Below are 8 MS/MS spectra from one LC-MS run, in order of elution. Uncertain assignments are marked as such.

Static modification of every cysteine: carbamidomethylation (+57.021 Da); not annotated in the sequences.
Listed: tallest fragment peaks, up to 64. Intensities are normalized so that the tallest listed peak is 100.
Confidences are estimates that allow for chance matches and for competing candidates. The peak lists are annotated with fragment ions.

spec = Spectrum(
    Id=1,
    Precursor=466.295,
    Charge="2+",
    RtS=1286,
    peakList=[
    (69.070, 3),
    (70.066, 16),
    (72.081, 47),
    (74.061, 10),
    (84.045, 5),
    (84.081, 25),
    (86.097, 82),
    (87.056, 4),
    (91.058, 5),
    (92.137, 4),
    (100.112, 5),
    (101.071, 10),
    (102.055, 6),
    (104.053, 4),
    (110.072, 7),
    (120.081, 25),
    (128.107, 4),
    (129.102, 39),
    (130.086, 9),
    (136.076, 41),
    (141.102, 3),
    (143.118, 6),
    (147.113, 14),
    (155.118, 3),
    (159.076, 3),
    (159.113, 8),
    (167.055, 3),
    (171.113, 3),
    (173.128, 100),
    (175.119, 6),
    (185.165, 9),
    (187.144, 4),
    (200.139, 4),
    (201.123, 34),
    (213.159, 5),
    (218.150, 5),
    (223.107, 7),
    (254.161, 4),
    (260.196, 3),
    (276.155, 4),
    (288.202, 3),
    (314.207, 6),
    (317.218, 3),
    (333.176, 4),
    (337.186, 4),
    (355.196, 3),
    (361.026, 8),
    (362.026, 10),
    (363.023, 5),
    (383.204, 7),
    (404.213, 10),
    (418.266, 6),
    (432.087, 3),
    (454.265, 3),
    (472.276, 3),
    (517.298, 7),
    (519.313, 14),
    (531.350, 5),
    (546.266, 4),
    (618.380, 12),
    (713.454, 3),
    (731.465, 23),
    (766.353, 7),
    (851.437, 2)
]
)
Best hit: no peptide assigned

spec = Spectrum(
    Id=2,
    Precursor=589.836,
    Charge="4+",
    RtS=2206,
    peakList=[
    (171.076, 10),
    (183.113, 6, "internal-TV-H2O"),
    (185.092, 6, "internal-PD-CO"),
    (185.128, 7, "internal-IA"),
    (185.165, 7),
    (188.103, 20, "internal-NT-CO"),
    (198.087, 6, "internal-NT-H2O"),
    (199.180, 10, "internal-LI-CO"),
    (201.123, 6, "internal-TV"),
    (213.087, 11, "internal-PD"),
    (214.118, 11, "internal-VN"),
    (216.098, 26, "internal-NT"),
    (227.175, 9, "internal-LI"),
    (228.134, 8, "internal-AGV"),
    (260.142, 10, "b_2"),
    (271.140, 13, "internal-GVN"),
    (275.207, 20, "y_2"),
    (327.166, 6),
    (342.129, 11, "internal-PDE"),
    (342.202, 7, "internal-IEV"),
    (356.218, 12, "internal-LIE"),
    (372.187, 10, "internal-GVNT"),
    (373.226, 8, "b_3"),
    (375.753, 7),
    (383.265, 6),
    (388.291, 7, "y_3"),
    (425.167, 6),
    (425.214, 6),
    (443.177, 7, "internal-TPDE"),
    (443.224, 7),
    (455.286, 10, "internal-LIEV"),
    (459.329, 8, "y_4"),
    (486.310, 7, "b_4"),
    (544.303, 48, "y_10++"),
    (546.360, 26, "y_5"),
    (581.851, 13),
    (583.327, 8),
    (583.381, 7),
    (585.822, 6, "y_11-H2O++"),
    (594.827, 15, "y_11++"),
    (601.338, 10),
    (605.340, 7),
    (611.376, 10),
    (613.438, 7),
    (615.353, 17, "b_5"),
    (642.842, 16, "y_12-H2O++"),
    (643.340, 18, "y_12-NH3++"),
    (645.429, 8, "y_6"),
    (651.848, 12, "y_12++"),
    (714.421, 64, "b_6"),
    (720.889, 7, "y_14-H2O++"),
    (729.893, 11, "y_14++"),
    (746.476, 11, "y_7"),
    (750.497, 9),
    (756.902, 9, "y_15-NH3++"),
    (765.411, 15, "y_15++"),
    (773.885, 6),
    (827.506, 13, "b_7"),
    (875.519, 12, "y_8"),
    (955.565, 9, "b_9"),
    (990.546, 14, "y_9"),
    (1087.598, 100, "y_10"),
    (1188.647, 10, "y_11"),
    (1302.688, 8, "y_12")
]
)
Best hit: MKLIEVIAGVNTPDETVSAIKK, 99%
Calculated mass: 2355.3083 Da
Order not shown by the fragments: M1-K2

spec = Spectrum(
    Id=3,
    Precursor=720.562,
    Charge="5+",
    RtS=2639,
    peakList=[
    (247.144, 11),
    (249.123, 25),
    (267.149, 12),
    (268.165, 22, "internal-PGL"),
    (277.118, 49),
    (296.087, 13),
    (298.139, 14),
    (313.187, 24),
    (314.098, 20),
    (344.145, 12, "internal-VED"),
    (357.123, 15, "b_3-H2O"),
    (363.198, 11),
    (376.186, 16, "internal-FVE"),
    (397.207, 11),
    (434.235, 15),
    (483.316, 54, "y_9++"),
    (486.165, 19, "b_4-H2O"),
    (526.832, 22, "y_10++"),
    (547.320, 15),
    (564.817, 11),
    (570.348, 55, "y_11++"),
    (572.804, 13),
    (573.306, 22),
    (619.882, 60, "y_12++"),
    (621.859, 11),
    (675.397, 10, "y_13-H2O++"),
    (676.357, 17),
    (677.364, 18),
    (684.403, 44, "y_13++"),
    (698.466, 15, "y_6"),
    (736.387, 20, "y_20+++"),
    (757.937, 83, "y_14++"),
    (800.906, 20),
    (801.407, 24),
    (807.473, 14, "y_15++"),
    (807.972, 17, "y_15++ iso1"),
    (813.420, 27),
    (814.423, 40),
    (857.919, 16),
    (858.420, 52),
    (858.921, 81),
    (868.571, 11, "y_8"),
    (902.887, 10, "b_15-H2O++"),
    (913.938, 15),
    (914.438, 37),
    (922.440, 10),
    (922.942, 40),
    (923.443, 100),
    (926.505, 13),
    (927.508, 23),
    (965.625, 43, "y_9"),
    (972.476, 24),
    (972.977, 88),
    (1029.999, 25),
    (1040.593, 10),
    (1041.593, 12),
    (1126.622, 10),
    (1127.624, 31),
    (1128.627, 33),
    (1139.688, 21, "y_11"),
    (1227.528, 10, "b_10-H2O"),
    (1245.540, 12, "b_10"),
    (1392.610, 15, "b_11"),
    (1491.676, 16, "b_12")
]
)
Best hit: EMNEILDREDFVEDSYVFEVSSPGLGRPLKK, 90%
Calculated mass: 3597.7661 Da
Order not shown by the fragments: E1-D10, E13-Y16, G24-L25, G26-K31

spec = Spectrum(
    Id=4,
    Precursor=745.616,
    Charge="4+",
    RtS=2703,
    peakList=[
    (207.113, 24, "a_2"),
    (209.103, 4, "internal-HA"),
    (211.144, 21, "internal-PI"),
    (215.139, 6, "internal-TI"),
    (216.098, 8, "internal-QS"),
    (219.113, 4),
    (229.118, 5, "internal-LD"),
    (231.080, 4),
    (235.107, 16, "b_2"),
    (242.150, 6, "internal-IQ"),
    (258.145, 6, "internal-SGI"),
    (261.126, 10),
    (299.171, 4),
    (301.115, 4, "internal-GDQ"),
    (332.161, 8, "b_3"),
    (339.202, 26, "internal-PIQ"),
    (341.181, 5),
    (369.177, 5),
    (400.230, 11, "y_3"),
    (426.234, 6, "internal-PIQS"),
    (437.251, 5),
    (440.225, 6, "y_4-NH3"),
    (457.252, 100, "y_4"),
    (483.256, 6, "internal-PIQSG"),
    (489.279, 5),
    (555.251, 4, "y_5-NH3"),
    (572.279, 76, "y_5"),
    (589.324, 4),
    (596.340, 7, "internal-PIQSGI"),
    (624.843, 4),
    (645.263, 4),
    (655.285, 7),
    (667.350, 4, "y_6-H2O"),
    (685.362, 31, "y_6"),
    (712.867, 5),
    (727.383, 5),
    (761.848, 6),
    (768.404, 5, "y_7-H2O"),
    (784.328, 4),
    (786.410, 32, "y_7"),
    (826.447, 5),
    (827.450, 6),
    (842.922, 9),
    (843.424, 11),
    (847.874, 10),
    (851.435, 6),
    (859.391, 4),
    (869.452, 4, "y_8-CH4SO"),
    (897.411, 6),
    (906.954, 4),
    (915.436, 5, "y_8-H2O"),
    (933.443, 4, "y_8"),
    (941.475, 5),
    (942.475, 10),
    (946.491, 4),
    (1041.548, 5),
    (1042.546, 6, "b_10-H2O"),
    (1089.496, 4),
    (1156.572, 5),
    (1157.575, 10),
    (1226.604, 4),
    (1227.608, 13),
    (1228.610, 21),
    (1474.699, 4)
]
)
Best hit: YAPIQSGIMVTIHAYTGDQM(ox)TLDGPQR, 90%
Calculated mass: 2978.4266 Da
Order not shown by the fragments: Y1-A2, I4-Q19, P25-R27

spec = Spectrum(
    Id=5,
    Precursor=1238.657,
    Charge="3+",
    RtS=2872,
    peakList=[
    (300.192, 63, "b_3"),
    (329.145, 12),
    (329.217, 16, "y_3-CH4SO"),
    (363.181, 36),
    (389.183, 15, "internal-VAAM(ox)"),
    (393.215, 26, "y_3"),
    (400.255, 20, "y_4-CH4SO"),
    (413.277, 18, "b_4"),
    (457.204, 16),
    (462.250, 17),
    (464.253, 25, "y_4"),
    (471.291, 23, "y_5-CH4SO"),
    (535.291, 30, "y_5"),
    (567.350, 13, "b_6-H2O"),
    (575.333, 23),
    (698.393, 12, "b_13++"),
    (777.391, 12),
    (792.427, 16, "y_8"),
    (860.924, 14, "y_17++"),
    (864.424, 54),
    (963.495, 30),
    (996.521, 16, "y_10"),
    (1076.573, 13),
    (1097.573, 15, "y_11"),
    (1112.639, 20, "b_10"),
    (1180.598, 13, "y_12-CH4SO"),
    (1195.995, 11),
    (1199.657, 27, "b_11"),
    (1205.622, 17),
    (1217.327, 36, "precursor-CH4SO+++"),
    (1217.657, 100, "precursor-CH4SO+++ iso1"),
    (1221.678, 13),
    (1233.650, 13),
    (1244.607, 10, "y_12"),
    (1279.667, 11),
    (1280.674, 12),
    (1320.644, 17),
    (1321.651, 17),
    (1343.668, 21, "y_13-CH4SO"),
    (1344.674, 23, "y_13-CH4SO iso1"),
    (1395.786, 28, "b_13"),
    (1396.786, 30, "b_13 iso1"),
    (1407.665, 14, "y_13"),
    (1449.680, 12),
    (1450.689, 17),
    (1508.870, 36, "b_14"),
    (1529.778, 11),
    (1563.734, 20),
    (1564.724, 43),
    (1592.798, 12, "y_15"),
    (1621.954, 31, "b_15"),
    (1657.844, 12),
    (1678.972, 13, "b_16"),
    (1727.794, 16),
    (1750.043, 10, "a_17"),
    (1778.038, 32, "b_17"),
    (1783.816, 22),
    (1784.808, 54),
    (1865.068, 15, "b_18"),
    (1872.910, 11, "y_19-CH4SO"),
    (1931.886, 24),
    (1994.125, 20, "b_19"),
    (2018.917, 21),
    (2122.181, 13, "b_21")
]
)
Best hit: SVLLTAEELRSPVILGVSEGAGKYM(ox)TGFGTVAAM(ox)VK, 99%
Calculated mass: 3712.9420 Da
Order not shown by the fragments: S1-L3, T5-R10, P12-V13, G20-A21, G22-K23, G27-F28, G29-V31, M34-K36

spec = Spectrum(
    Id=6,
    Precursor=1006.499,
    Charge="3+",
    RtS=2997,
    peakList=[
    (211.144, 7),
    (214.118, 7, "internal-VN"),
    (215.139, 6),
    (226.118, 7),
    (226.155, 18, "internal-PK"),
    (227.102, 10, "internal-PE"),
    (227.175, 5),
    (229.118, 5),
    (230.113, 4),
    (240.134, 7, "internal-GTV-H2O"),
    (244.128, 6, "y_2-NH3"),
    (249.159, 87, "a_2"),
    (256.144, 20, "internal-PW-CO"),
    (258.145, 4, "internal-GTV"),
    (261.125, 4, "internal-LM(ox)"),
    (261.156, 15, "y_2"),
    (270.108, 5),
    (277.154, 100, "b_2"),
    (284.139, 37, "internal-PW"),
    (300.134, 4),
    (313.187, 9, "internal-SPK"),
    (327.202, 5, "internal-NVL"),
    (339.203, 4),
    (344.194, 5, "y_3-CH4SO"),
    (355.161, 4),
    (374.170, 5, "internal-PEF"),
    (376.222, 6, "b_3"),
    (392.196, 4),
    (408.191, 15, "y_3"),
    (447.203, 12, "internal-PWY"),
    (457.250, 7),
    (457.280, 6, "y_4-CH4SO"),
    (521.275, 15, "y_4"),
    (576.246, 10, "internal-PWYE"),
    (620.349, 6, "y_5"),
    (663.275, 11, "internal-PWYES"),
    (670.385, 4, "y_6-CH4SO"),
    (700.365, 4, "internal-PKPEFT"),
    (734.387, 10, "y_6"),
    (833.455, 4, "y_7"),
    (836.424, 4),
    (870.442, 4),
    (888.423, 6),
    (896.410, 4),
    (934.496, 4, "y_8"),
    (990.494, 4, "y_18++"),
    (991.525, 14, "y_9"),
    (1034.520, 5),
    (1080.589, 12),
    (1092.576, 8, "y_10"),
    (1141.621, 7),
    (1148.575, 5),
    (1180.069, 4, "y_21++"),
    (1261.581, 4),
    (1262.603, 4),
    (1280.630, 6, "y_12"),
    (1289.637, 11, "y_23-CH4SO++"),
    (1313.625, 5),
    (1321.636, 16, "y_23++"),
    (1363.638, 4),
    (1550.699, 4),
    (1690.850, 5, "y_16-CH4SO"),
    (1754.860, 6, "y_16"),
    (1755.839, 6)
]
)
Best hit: LYVPWYESPKPEFTGMTGTVNVLM(ox)NK, 99%
Calculated mass: 3016.4715 Da
Order not shown by the fragments: L1-Y2, P4-W5, Y6-S8, P9-K10, P11-T14, G15-M16, N25-K26

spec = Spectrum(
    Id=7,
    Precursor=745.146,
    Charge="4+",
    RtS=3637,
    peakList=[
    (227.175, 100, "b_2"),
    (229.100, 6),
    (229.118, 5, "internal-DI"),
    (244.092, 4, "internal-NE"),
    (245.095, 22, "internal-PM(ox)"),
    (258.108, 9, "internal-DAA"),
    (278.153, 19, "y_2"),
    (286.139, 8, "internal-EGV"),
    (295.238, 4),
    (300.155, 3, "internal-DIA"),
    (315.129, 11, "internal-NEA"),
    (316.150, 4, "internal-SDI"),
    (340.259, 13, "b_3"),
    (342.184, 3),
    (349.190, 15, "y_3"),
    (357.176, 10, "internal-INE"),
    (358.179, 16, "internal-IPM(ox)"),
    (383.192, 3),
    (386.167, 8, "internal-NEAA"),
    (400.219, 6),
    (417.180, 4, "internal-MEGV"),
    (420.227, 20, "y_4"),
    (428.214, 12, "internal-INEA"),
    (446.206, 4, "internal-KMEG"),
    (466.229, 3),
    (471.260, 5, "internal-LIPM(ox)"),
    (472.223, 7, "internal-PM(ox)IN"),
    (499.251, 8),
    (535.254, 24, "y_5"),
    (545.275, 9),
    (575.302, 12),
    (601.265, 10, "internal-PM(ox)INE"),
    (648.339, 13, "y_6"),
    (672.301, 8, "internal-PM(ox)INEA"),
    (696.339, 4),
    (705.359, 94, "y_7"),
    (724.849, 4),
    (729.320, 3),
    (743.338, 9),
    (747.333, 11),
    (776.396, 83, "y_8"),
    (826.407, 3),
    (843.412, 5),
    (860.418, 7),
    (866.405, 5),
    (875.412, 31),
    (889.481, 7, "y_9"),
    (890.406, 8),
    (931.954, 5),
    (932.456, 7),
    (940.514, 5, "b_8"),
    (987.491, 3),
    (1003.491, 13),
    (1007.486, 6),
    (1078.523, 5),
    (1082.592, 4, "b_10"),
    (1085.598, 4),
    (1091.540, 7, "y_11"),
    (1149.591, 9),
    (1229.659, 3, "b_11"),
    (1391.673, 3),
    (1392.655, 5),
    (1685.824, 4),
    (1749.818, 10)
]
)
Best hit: ILIPM(ox)INEAAFIKMEGVSDIAGIDAAMK, 98%
Calculated mass: 2976.5374 Da
Order not shown by the fragments: P4-E8, I12-V17, S18-D19, M27-K28

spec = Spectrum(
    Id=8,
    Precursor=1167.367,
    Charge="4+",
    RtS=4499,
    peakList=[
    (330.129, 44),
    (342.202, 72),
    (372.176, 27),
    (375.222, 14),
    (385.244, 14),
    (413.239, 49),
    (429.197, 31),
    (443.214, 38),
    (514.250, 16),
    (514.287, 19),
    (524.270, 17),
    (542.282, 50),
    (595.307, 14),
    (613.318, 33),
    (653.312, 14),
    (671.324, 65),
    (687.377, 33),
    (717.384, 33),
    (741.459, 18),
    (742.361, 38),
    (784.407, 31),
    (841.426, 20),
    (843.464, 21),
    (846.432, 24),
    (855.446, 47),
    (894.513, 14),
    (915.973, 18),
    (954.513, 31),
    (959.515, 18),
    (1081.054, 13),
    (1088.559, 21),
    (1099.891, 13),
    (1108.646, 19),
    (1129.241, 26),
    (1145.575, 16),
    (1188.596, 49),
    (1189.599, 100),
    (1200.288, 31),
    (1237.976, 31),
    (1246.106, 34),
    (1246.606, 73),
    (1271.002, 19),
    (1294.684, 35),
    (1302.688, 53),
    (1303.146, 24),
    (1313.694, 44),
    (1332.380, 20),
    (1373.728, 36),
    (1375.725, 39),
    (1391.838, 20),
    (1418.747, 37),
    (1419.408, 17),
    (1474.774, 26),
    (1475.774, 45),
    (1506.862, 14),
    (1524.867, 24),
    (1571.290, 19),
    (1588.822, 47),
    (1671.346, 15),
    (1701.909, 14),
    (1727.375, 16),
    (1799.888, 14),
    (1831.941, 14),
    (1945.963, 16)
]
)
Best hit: no confident match

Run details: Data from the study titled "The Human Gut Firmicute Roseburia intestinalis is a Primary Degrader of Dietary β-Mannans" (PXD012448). The sample under study is from Roseburia intestinalis L1-82. The study asks how the gut Firmicute Roseburia intestinalis degrades dietary β-mannans. Cultures grown on YCFA with glucose or acetylated galactoglucomannan (AcGGM) as sole carbon source were compared by label-free proteomics of gel-fractionated proteins. Conditions of this sample: strain: L1-82; genome: PRJNA30005; medium: YCFA with 0.5% glucose; time: mid-exponential phase. Proteins were digested with trypsin. Precursors were fragmented using HCD; instrument: Q Exactive.